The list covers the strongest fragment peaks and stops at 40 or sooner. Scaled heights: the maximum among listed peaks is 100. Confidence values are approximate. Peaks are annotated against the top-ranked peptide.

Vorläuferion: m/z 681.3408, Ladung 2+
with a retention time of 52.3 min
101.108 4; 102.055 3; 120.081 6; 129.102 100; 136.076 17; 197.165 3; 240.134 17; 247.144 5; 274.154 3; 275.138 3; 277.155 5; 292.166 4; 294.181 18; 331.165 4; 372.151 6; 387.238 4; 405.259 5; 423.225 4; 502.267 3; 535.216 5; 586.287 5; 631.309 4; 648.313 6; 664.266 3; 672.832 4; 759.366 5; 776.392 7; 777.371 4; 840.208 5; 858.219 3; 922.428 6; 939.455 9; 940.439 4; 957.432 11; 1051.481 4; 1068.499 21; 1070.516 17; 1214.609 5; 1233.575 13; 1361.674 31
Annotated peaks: 101.108 a1, 102.055 immonium E, 120.081 immonium F, 136.076 immonium Y, 274.154 b2-H2O, 275.138 b2-NH3, 277.155 y2-NH3, 292.166 b2, 294.181 y2, 372.151 NEQ internal, 387.238 b3-H2O, 423.225 y3, 502.267 b4-NH3, 535.216 NEQY internal, 586.287 y4, 631.309 b5-NH3, 672.832 prec-NH3^2, 759.366 b6-NH3, 776.392 b6, 922.428 b7-NH3, 939.455 b7, 957.432 y7, 1051.481 b8-NH3, 1068.499 b8, 1070.516 y8, 1233.575 y9, 1361.674 prec
Top hit: KYINEQYEKF
Est. probability: 99%
Competing matches: none
Elemental formula: C64H92N14O19; Error: +0.5 ppm; Intensity explained: 58%; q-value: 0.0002; From protein: Neuronal-specific septin-3 (SEPTIN3, Q9UH03); Position in protein: 144-153; Observed mass: 1360.667 Da

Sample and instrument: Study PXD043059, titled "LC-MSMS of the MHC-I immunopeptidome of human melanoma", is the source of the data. The sample was taken from Homo sapiens. Recorded for this sample: extract: MHC class I immunoprecipitated peptides. No enzymatic digestion preceded the measurement of these peptides. The data come from orbitrap.